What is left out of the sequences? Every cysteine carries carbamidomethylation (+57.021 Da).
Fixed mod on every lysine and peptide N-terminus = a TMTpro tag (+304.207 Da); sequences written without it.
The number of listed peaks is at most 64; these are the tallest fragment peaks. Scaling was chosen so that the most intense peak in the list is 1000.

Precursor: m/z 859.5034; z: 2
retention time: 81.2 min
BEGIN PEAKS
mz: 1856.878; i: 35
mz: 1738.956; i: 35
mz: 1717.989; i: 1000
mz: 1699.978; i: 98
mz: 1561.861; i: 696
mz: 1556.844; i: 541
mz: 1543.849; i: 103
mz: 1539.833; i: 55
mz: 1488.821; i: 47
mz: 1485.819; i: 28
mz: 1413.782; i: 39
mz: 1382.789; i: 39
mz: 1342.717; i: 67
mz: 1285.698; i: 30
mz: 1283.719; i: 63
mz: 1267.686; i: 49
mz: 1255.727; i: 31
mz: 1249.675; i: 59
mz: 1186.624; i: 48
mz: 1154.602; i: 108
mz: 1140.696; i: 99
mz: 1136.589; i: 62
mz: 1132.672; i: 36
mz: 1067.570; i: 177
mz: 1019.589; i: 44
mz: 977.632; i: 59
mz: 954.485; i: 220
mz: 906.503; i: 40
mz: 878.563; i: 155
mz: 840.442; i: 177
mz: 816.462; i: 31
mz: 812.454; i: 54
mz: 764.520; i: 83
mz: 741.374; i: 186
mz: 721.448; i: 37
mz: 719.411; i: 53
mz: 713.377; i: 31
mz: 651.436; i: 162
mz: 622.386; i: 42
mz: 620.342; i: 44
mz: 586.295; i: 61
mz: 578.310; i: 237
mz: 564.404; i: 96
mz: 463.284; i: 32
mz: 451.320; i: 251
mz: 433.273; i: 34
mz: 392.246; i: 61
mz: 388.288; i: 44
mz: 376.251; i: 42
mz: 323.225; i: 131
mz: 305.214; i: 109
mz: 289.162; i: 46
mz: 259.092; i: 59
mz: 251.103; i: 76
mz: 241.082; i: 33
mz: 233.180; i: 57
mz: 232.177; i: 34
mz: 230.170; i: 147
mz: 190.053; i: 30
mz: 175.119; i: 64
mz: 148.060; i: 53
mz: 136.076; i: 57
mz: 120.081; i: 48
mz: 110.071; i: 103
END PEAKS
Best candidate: SADYVNLSLK
P(correct): 99%
Close rivals: nothing close
Modifications: only the fixed ones
Matched intensity: 51%
Backbone bonds with an ion: 9 of 9
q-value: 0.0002
Observed mass: 1716.992 Da
Stretches of unproven order: none
Fragment annotation: y1 at 451.320, y2 at 564.404, y3 at 651.436, y4 at 764.520, y5 at 878.563, y6 at 977.632, y7 at 1140.696, y8 at 1255.727, b1 at 392.246, b2 at 463.284, b3 at 578.310, b4 at 741.374, b5 at 840.442, b6 at 954.485, b7 at 1067.570, b8 at 1154.602, b9 at 1267.686, b8-H2O at 1136.589, b9-H2O at 1249.675, a4 at 713.377, parent at 1717.989, imm(Y) at 136.076, intact tag at 305.214

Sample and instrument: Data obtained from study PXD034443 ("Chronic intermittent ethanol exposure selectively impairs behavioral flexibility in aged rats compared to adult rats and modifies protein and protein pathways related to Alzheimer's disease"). Biological source: Rattus norvegicus. Sample details: material: hippocampus; time: young adult (8 weeks old at start); tmt mix: ethanol gavage and water gavage rats; fraction: 8. The sample was digested using trypsin. The experiment used Q Exactive HF as its mass spectrometer.